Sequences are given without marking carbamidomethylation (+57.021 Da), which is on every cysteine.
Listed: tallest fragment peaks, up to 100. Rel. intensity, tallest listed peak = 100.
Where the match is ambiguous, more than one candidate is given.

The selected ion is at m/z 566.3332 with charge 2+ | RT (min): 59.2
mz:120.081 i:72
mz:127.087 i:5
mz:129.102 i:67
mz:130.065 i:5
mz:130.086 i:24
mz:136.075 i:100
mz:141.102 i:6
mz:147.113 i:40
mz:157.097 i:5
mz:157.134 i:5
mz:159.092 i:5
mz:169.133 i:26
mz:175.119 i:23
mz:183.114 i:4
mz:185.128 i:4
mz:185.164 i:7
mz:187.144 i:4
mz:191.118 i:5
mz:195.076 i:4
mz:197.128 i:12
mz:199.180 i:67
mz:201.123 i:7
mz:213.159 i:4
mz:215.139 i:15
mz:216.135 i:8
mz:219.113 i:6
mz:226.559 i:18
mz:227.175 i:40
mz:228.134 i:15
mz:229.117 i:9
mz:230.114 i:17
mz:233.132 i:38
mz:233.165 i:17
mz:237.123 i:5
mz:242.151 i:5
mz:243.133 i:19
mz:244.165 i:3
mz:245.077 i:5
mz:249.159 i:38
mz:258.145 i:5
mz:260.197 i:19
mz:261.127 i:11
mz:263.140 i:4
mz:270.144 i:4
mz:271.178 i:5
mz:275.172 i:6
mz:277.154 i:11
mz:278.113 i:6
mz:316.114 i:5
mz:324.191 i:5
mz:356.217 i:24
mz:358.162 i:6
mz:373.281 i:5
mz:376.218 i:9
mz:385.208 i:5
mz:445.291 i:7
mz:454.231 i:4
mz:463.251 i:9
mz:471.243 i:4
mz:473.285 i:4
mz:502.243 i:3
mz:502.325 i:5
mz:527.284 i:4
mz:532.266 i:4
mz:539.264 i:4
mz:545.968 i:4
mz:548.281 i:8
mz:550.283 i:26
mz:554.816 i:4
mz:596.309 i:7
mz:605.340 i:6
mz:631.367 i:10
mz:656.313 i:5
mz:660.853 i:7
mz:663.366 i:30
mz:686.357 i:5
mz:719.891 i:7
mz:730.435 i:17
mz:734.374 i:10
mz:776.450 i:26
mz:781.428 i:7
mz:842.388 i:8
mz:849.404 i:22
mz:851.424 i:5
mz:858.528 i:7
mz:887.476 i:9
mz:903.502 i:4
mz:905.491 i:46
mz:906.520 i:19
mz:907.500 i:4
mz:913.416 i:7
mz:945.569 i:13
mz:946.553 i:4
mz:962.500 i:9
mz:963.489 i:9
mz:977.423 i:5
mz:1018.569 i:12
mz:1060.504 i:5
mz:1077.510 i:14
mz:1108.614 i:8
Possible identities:
#1 ILEILSSTQK (very high)
PTMs: none
Molecular formula: C50H90N12O17
Explained intensity: 33%
Cleavages seen: 9 of 9
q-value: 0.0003
Source protein: Tetratricopeptide repeat protein (Ferpe_1284, H9UCX1)
Position in protein: 527-536
Species: Fervidobacterium pennivorans
Neutral mass: 1130.652 Da
Ion assignments:
y1-H2O+: 129.102
y1-NH3+: 130.086
y1+: 147.113
a2+: 199.180
b2+: 227.175
y2-NH3+: 258.145
y2+: 275.172
b3+: 356.217
y3+: 376.218
y4+: 463.251
y5+: 550.283
y6+: 663.366
y7+: 776.450
y8-H2O+: 887.476
y8+: 905.491
y9+: 1018.569
Likely co-fragmented peptide: M[Oxidation]LTQTYSKVEEILK, charge 3, m/z 566.97; its peaks: y2+ 260.197, b2+ 261.127, y3+ 373.281, y4+ 502.325, y5+ 631.367, y6+ 730.435, y7+ 858.528

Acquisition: The sample material stems from Fervidobacterium pennivorans DSM 9078. The sample: strain: DSM 9078; genome: CP003260. Protein digestion was performed with trypsin. The instrument was Orbitrap Exploris 480.